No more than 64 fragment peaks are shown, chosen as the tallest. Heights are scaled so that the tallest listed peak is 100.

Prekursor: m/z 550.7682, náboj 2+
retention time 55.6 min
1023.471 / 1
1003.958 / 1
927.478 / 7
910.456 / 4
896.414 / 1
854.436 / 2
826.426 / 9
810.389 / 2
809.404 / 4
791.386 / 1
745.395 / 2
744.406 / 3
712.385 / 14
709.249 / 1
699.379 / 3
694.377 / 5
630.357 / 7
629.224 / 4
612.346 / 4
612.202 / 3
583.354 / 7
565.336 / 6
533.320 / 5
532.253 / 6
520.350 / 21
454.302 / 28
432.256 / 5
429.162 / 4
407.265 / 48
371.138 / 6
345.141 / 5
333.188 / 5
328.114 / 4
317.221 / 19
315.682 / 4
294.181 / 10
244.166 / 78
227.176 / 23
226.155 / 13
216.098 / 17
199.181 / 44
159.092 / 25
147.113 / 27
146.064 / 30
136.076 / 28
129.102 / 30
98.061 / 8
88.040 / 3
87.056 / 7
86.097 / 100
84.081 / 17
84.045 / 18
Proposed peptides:
* (ac)-MTNEEPLPK [almost certain]
Mods: acetylation on the N-terminus
Chemical formula: C47H77N11O17S
Mass error: -0.1 ppm
Explained intensity: 59%
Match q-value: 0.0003
From protein: Pre-mRNA-splicing regulator WTAP (Wtap, Q9ER69)
Protein positions: 1-9
Fragment matches:
147.113  y1
244.166  y2
454.302  y4
712.385  y6
826.426  y7
927.478  y8
129.102  y1-H2O
226.155  y2-H2O
565.336  y5-H2O
694.377  y6-H2O
809.404  y7-NH3
910.456  y8-NH3
371.138  b3-H2O
629.224  b5-H2O
146.064  a1
216.098  internal-TN
345.141  internal-TNE
84.045  Imm-E-H2O
84.081  Imm-K-NH3
86.097  Imm-L/I
87.056  Imm-N

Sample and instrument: In terms of species, the sample is from Mus musculus. Sample conditions: material: nuclear extract; extract: GFP-trap immunoprecipitate. Enzymatic digestion was performed using trypsin. Precursors were fragmented using HCD; instrument: Q Exactive HF-X.